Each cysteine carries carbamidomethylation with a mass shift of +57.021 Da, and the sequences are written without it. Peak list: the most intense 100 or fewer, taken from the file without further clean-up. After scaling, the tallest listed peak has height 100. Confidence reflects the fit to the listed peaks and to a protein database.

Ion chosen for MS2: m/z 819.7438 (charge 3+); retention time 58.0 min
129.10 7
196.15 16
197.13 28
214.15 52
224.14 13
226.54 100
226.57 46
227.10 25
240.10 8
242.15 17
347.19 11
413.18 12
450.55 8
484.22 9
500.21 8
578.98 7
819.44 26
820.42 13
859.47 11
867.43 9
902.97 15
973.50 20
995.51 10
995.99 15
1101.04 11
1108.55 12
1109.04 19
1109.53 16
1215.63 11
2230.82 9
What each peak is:
m/z 129.10: y1-H2O
m/z 214.15: a2
m/z 224.14: b2-H2O
m/z 242.15: b2
m/z 347.19: y3
m/z 413.18: internal-PEW
m/z 484.22: internal-PEWA
m/z 500.21: internal-NQQE
m/z 859.47: y8
m/z 973.50: y9
m/z 995.51: y17++
m/z 1108.55: y19++
m/z 1215.63: y11
Sequences that fit:
#1 QLPEWAFNQQEINGNKNVAEK 0.90
Share of listed intensity explained: 34% | Bond coverage: 6 of 20 | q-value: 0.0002 | From protein: Dolichyl-phosphate-mannose--protein mannosyltransferase (FOMPIDRAFT_1162813, S8FH73) | Position in protein: 434-454

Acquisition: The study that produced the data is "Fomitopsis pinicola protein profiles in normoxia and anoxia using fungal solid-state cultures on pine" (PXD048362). The biological source of the sample is Fomitopsis pinicola. Proteolysis was carried out with trypsin. Spectra from Orbitrap Exploris 480.